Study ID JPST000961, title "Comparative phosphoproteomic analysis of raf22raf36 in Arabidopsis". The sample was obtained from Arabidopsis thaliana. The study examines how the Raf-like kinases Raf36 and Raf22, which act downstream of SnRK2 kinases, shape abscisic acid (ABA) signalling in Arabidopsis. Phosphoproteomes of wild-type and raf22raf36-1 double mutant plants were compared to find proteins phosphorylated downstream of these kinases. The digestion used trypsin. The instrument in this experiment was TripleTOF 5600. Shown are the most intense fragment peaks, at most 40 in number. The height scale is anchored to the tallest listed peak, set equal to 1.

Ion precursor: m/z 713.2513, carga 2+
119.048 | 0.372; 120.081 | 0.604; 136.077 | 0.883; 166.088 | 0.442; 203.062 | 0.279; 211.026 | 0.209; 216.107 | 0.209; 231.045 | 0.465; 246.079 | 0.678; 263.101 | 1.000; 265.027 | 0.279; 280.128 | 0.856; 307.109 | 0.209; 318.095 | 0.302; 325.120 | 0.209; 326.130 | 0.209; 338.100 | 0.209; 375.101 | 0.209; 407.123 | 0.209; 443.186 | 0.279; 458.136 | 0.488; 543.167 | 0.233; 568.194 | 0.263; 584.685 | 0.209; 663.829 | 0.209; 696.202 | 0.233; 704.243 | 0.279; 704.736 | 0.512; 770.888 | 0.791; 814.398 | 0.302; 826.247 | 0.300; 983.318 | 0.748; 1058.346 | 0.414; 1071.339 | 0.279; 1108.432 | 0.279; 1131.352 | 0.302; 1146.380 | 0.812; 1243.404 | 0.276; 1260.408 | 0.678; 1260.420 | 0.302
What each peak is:
* 120.081 = imm(F)
* 136.077 = imm(Y)
* 166.088 = y1
* 203.062 = b2
* 263.101 = y2-NH3
* 280.128 = y2
* 318.095 = b3
* 443.186 = y3
* 704.243 = precursor-H2O²⁺
* 704.736 = precursor-NH3²⁺
* 983.318 = b7
* 1108.432 = y7
* 1146.380 = b8
* 1243.404 = b9-NH3
* 1260.420 = b9
Leading candidate: SDDGTC[+305.0682]VYNF
Certainty: probable, 85%
Formula: C57H80N14O25S2; Matched intensity: 49%; Bond coverage: 5 of 9; Source protein: Ribulose bisphosphate carboxylase/oxygenase activase, chloroplastic (RCA, P10896); Measured neutral mass: 1424.488 Da; Order not shown by the fragments: S1-D2, G4-V7